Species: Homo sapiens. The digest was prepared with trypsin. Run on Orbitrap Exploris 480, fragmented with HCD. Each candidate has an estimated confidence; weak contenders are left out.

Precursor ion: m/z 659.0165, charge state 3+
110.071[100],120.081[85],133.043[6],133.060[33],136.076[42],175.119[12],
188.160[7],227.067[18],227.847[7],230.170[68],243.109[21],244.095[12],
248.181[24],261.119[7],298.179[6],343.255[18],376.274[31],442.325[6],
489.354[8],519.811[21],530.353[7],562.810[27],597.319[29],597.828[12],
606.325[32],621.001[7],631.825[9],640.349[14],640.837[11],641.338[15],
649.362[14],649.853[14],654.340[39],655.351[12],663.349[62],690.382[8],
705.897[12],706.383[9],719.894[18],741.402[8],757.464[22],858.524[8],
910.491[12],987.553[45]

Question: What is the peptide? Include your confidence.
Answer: (+229.16)-LISVDTEHSNIYLQN
Match probability: 99%
Alternative assignments: none in contention

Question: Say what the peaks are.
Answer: 110.071 immonium H; 133.060 y1; 136.076 immonium Y; 230.170 whole tag; 243.109 y2-H2O; 244.095 y2-NH3; 261.119 y2; 343.255 b1; 562.810 b8++; 597.319 b9-H2O++; 606.325 b9++; 654.340 b10-H2O++; 663.349 b10++; 719.894 b11++; 757.464 b5; 858.524 b6; 987.553 b7

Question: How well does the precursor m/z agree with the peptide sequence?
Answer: The calculated m/z comes out at 659.0160, for an error of +0.8 ppm.